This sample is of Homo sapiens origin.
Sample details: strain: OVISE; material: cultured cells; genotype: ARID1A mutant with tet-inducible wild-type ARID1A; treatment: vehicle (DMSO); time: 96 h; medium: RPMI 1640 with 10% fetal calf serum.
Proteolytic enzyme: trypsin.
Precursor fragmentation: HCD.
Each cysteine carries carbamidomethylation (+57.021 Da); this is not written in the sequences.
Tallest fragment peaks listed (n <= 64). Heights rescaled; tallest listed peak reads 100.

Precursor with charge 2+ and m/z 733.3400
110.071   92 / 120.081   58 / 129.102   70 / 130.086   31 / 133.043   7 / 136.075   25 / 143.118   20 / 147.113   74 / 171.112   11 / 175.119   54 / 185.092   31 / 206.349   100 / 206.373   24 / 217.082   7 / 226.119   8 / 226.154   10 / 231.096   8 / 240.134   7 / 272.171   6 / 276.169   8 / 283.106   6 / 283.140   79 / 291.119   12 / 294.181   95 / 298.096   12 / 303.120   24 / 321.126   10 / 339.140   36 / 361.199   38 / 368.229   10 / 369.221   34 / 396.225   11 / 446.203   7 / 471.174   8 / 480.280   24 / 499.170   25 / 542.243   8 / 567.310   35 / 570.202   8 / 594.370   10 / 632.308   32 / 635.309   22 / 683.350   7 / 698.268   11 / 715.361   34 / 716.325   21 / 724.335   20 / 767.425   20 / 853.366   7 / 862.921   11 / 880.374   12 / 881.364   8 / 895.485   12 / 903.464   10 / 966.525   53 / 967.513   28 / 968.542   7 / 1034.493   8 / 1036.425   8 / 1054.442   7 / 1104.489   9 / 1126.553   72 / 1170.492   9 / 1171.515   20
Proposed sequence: NSHCAQTVSSVFK selected as M+1
Confidence in the match: 90%
Modified residues: only the fixed ones; Molecular formula: C61H97N19O21S; Theoretical neutral mass: 1463.6827 Da; Matched intensity: 54%; Bond coverage: 9 of 12; Source protein: HEAT repeat-containing protein 1 (HEATR1, Q9H583); Protein positions: 1140-1152; Taxon: Homo sapiens; Precursor neutral mass: 1464.665 Da (M+1 peak)
Peak assignments: 147.113 -> y1, 294.181 -> y2, 480.280 -> y4, 567.310 -> y5, 767.425 -> y7, 895.485 -> y8, 966.525 -> y9, 1126.553 -> y10, 632.308 -> y11(2+), 339.140 -> b3, 499.170 -> b4, 570.202 -> b5, 698.268 -> b6, 1171.515 -> b11, 129.102 -> y1-H2O, 130.086 -> y1-NH3, 276.169 -> y2-H2O, 321.126 -> b3-H2O, 880.374 -> b8-H2O, 881.364 -> b8-NH3, 1054.442 -> b10-H2O, 471.174 -> a4, 724.335 -> precursor-NH3(2+), 298.096 -> int HC, 110.071 -> immonium H, 120.081 -> immonium F, 133.043 -> immonium C(cam)